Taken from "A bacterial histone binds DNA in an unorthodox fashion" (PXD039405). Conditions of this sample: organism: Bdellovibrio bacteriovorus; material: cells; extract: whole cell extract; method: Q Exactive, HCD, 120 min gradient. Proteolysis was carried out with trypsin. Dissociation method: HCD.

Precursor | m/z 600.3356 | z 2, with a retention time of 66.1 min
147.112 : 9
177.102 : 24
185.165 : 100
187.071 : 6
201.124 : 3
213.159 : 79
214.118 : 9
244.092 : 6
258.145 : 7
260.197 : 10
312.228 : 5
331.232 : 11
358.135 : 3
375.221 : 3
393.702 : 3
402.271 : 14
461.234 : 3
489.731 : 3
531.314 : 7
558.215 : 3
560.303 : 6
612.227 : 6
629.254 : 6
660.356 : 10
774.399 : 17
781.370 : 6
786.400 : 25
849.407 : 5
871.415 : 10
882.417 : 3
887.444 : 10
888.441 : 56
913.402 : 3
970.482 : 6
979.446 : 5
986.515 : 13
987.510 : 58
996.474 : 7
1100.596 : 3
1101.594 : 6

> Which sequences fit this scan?
VLVNNEEAALK
Match probability: 0.99

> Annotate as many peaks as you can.
* 147.112 = y1 +K
* 260.197 = y2 +L
* 331.232 = y3 +A
* 402.271 = y4 +A
* 531.314 = y5 +E
* 660.356 = y6 +E
* 774.399 = y7 +N
* 888.441 = y8 +N
* 987.510 = y9 +V
* 1100.596 = y10 +L
* 213.159 = b2 +VL
* 312.228 = b3 +V
* 871.415 = y8-NH3
* 970.482 = y9-NH3
* 781.370 = b7-NH3
* 185.165 = a2
* 214.118 = int. VN
* 244.092 = int. NE
* 358.135 = int. NNE

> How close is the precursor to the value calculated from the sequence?
The deviation from the calculated m/z of 600.3352 is +0.7 ppm.